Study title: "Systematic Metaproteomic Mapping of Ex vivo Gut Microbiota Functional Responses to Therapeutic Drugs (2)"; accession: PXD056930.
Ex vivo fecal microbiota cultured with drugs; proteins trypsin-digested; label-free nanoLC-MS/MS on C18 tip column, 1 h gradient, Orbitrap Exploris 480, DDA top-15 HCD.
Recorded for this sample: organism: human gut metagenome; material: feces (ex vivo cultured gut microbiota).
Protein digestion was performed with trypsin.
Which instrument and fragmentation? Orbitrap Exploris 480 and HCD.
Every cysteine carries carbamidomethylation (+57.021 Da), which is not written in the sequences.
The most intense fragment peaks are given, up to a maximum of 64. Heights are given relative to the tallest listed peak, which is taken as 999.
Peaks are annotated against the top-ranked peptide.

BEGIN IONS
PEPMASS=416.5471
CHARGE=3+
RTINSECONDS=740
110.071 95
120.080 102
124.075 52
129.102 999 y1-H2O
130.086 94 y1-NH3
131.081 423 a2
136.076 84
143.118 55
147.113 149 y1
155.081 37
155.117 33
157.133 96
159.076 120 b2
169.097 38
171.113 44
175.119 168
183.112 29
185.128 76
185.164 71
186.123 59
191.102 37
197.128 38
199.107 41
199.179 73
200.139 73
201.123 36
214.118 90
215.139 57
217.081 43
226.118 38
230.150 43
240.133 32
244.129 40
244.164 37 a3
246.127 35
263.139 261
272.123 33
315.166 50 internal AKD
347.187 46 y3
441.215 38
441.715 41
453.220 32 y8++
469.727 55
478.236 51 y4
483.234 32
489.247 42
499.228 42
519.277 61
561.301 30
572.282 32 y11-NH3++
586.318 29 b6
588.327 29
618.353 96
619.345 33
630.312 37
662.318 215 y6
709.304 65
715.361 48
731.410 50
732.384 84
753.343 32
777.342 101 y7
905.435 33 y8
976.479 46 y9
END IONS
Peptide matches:
- SAIAKDPSMAEK [99%]
Mods: none; Molecular formula: C52H90N14O19S; Error: -2.6 ppm; Explained intensity: 47%; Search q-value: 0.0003